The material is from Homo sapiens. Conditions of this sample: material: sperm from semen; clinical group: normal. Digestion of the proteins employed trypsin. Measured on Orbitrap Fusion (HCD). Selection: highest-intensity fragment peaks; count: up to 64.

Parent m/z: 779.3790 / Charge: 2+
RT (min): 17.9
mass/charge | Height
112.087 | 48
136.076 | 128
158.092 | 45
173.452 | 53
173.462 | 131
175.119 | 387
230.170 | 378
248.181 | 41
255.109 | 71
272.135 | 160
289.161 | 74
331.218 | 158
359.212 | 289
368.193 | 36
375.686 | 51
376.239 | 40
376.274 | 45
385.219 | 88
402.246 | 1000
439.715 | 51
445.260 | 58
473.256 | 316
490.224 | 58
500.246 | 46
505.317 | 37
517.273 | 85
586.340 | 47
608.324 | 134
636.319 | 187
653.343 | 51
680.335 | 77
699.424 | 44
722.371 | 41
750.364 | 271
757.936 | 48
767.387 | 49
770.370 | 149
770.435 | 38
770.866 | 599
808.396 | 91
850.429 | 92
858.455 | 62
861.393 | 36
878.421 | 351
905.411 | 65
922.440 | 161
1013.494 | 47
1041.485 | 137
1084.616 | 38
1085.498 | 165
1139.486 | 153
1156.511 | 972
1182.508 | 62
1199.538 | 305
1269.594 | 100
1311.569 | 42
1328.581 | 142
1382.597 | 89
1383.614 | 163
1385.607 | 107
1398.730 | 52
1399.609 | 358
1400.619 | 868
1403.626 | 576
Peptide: (+229.16)-ENYNQYDLNR
Match probability: 99%
Modified residues: a TMT 6/10/11-plex tag on the N-terminus | Formula: C64[13C]4H101N18[15N]O23 | Calculated mass: 1556.7422 Da | Bond coverage: 9 of 9 | Protein's organism: Homo sapiens
Fragment annotation: 112.087 immonium R-NH3 | 136.076 immonium Y | 158.092 y1-NH3 | 175.119 y1 | 230.170 intact tag | 272.135 y2-NH3 | 289.161 y2 | 331.218 a1 | 359.212 b1 | 385.219 y3-NH3 | 402.246 y3 | 445.260 a2 | 473.256 b2 | 500.246 y4-NH3 | 517.273 y4 | 608.324 a3 | 636.319 b3 | 680.335 y5 | 722.371 a4 | 750.364 b4 | 770.370 precursor-H2O++ | 770.866 precursor-NH3++ | 808.396 y6 | 850.429 a5 | 861.393 b5-NH3 | 878.421 b5 | 905.411 y7-NH3 | 922.440 y7 | 1013.494 a6 | 1041.485 b6 | 1085.498 y8 | 1139.486 b7-NH3 | 1156.511 b7 | 1182.508 y9-NH3 | 1199.538 y9 | 1269.594 b8